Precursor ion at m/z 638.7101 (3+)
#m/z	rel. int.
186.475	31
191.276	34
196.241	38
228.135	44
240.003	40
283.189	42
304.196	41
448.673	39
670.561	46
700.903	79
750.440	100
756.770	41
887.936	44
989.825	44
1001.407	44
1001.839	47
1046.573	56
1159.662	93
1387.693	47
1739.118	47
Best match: LSTLVLQLEDVVDKLTK
Assignment confidence: 90%
Not ruled out: none in contention
Elemental formula: C86H152N20O28
Explained intensity: 33%
Cleavages seen: 4 of 16
Taxon: Saccharomyces cerevisiae
Neutral mass: 1913.108 Da
Order taken from the database: L1-L4, L6-Q7, E9-K17
Fragment ions:
1046.57 y9+
1159.66 y10+
700.90 y12++
750.44 y13++

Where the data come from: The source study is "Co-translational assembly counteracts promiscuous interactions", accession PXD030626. The sample was taken from Saccharomyces cerevisiae. Sample conditions: material: affinity pull-down eluate. Proteolysis: trypsin. Instrument used: Orbitrap Fusion Lumos. The software merged each recognised isotope cluster into one peak at charge 1.